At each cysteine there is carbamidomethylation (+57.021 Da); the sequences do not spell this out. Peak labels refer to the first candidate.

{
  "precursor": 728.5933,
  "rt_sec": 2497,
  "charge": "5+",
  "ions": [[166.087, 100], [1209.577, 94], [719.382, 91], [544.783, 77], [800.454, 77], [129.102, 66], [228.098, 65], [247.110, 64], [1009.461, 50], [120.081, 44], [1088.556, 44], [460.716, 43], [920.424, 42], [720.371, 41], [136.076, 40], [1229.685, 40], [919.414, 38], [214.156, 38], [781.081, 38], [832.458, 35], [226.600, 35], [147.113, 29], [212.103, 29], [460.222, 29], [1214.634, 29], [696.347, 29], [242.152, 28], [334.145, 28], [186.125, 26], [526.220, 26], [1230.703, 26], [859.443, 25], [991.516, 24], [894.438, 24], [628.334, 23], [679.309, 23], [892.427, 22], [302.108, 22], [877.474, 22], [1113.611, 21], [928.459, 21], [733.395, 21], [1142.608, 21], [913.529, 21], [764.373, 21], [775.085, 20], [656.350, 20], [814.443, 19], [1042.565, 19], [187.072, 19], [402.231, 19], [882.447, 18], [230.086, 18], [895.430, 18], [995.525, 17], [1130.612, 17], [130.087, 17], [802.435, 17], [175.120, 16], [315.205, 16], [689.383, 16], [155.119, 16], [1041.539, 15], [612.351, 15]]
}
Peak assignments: 147.113 y1, 315.205 y3, 402.231 y4, 689.383 y7, 877.474 y9, 991.516 y10, 1088.556 y11, 544.783 y11^2, 1142.608 y32^3, 612.351 b11^2, 859.443 b15^2, 781.081 b21^3, 129.102 y1-H2O, 130.087 y1-NH3, 242.152 y5-H2O^2, 186.125 a2, 136.076 imm. Y
Candidate: NVKPRPLSPYASYEDLKPPTSPIPNSTTSVSPAK
Confidence: 90%
Modified residues: none
Error: +8.5 ppm
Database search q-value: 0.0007
Observed mass: 3637.930 Da
Residues whose order the peaks leave open: N1-V2, K3-A11, S12-D15, L16-S21, P22-I23, S26-T27, T28-V30, P32-A33

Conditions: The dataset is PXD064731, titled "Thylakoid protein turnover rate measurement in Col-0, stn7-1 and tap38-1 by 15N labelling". Taxon: Arabidopsis thaliana. Sample conditions: strain: Col-0; genotype: wild type; treatment: 15N metabolic labelling. The digesting enzyme was trypsin. Mass spectrometer Orbitrap Exploris 240, fragmentation HCD.